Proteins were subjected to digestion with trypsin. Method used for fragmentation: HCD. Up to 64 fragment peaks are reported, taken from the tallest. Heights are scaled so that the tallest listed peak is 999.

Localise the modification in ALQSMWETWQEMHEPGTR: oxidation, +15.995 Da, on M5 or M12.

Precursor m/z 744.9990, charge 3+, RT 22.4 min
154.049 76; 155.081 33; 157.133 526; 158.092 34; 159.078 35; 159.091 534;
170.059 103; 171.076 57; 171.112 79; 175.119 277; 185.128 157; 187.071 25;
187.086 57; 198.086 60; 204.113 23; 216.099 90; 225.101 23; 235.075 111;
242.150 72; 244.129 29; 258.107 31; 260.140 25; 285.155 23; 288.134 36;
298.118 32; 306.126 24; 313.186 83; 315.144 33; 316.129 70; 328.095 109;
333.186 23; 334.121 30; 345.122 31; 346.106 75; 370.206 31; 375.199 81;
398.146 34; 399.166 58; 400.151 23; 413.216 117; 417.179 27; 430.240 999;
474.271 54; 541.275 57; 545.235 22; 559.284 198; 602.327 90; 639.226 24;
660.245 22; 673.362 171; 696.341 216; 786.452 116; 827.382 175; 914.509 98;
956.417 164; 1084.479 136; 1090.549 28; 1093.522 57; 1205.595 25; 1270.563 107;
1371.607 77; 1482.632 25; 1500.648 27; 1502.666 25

M5 fits y7 at 827.382, y8 at 956.417 and y9 at 1084.479; the alternative, M12, fails to. Answer: M5 (ALQSM[Oxidation]WETWQEMHEPGTR).

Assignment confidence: 0.99
Fragment ions: 155.081 (int(PG)), 157.133 (a2), 158.092 (y1-NH3), 159.091 (immonium W), 175.119 (y1), 185.128 (b2), 198.086 (int(QS-H2O)), 216.099 (int(QS)), 235.075 (int(SM[Oxidation])), 242.150 (int(LQ)), 258.107 (int(QE)), 260.140 (int(TW-CO)), 288.134 (int(TW)), 298.118 (int(WE-H2O)), 306.126 (int(M[Oxidation]W-CO)), 313.186 (b3), 315.144 (int(WQ)), 316.129 (int(WE)), 333.186 (y3), 334.121 (int(M[Oxidation]W)), 398.146 (int(EMH)), 399.166 (int(WET-H2O)), 413.216 (y4-NH3), 417.179 (int(WET)), 430.240 (y4), 541.275 (y5-H2O), 545.235 (int(ETWQ)), 559.284 (y5), 696.341 (y6), 827.382 (y7), 956.417 (y8), 1084.479 (y9), 1270.563 (y10), 1371.607 (y11), 1482.632 (y12-H2O), 1500.648 (y12)